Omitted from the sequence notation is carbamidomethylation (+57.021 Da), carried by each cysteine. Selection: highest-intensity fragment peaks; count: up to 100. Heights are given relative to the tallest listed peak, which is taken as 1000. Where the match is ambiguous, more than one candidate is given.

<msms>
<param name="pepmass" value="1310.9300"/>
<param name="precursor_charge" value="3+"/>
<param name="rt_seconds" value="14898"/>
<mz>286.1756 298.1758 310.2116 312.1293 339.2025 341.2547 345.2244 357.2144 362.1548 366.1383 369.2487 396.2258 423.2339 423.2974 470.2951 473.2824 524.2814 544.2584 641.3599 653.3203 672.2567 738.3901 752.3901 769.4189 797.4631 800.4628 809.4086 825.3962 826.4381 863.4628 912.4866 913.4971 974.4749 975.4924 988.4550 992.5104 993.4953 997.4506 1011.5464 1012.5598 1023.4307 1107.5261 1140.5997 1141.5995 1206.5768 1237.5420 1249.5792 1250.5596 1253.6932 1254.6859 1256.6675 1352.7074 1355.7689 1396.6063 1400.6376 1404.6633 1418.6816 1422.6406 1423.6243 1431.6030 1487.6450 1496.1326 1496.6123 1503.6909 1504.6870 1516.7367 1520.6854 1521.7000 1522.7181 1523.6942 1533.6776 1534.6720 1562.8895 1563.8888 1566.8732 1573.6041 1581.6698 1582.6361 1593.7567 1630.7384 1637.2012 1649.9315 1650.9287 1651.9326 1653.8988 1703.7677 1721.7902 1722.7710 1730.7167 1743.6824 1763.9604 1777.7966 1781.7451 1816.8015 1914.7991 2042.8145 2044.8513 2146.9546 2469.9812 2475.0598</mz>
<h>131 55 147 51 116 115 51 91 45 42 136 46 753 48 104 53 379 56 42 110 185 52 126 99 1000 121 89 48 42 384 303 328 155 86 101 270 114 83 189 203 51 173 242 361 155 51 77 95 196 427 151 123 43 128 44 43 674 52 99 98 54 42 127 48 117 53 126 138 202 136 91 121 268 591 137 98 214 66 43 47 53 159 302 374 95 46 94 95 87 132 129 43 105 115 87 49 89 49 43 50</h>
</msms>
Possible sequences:
1. ALALTGNQGIEAAMDWLMEHEDDPDVDEPLETPLGH isolated at M+1 | 90%
Formula: C169H257N43O61S2
Theoretical neutral mass: 3928.7771 Da
Protein match: UBX domain-containing protein 1 (UBXN1, Q04323)
Observed mass: 3929.768 Da (M+1 peak)
Order not fixed by the main ion series: A1-L4, G6-N7, A12-D15, W16-E19, E21-D22, P24-D25, P29-L30, P33-H36
Annotated peaks: 286.1756 internal ALT | 341.2547 a4 | 369.2487 b4 | 423.2339 y4 | 470.2951 b5 | 524.2814 y5 | 641.3599 b7 | 653.3203 y6 | 752.3901 b8-NH3 | 769.4189 b8 | 809.4086 b9-NH3 | 826.4381 b9 | 863.4628 y8 | 974.4749 y9-H2O | 992.5104 y9 | 1107.5261 y10 | 1206.5768 y11 | 1237.5420 y21++ | 1418.6816 y13 | 1431.6030 y25++ | 1496.1326 y26++ | 1533.6776 y14 | 1534.6720 y14 iso1 | 1630.7384 y15-H2O | 1703.7677 b31++ | 1730.7167 y31++ | 1777.7966 y16 | 1914.7991 y17

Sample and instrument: The sample was prepared from Homo sapiens. Precursor fragmentation: HCD.